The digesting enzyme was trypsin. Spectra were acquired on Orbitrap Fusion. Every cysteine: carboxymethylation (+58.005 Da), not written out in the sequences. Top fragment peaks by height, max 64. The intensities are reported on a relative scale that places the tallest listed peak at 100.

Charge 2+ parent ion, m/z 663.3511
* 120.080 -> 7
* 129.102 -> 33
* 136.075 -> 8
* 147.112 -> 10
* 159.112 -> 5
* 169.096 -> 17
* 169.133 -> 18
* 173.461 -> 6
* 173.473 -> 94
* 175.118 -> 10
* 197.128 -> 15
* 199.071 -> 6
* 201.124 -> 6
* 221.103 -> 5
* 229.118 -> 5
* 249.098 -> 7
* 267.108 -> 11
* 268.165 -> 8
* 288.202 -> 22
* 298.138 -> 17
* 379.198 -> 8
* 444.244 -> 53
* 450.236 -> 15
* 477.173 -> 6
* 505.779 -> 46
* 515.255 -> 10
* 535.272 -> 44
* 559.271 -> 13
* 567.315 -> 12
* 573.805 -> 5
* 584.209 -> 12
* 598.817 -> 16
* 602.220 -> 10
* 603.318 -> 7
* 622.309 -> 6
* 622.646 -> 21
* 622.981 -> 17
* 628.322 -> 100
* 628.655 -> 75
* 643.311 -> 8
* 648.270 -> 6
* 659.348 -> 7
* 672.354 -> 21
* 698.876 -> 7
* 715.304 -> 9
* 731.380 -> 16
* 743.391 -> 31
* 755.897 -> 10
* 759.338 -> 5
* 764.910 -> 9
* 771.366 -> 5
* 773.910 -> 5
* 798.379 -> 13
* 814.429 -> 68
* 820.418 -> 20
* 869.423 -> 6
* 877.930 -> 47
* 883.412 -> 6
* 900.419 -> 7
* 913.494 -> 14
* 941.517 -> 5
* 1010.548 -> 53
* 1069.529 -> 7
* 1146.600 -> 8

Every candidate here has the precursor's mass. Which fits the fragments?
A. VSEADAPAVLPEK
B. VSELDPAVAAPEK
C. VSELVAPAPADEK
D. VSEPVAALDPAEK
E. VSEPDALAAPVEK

D - VSEPVAALDPAEK.

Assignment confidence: 99%
Peak annotations: y8 at 814.429 | y10 at 1010.548 | y4 at 444.244 | y10 2+ at 505.779 | y1-H2O at 129.102 | y7 at 743.391 | y6 at 672.354 | b2-H2O at 169.096 | b3-H2O at 298.138 | y9 at 913.494 | y5 at 559.271 | int PVAALD at 567.315 | y1 at 147.112 | int PVA at 268.165 | a2 at 159.112